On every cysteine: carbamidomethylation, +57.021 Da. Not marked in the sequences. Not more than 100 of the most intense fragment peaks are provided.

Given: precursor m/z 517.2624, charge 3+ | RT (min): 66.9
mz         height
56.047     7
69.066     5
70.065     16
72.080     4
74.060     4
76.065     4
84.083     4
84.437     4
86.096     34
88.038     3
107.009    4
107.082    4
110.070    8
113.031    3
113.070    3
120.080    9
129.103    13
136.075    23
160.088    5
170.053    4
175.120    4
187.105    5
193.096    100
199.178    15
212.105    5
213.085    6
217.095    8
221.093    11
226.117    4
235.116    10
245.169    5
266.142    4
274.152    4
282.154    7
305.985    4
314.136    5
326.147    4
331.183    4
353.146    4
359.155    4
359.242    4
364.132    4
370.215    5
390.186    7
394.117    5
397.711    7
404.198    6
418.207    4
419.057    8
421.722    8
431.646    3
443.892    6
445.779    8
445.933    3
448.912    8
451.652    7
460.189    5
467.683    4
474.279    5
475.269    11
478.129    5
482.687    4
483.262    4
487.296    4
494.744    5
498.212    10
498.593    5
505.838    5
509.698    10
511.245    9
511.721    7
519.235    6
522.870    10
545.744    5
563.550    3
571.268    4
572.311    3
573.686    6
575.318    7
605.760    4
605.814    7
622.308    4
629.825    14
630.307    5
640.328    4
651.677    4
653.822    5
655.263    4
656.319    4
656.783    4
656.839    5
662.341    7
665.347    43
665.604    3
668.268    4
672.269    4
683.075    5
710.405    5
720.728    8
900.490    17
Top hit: GYADDKPLDTWLR
Probability correct: 95%
Also possible: none
Molecular formula: C70H104N18O22
Intensity explained: 37%
Taxon: Haloferax mediterranei
Measured neutral mass: 1548.765 Da
Order taken from the database: G1-Y2, D5-K6, P7-T10, W11-L12
Identified fragments: 193.10 a2, 665.35 y11++, 86.10 imm. L/I, 136.08 imm. Y, 900.49 y7, 70.07 imm. P, 629.83 y10++, 221.09 b2, 474.28 y3, 656.84 y11-NH3++, 359.16 int(DDK), 74.06 imm. T, 175.12 y1, 572.31 y9++

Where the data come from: In terms of species, the sample is from Haloferax mediterranei ATCC 33500. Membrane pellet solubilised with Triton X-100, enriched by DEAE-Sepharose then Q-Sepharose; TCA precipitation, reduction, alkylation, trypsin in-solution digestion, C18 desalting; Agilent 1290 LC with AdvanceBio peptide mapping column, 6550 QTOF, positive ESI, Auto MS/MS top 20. Digestion of the proteins employed trypsin. For these spectra the fragmentation method was CID.